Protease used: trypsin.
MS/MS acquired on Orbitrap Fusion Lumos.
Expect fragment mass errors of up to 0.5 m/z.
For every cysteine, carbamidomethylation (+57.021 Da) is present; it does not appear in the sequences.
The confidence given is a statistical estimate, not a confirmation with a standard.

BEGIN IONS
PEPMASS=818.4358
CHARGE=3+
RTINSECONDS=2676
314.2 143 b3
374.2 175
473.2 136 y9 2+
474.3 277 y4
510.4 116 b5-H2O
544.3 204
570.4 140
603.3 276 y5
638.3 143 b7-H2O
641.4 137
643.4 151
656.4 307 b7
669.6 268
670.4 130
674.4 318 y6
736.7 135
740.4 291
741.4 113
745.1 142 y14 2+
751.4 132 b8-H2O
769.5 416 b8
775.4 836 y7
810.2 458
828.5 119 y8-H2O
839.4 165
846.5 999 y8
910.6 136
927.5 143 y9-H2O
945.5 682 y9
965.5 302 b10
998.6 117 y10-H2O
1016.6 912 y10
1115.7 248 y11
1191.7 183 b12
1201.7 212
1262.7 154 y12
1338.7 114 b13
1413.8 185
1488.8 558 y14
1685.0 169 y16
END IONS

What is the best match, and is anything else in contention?
* EALVDAGIPVPEFVAVATAEGLER | 0.99

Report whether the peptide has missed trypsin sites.
No site was missed.

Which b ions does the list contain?
b3, b7, b8, b10, b12 and b13.

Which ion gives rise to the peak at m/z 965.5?
The ion at m/z 965.5 is b10, corresponding to the first 10 residues (EALVDAGIPV), charge 1+.

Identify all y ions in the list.
y4, y5, y6, y7, y8, y9, y10, y11, y12, y14 and y16.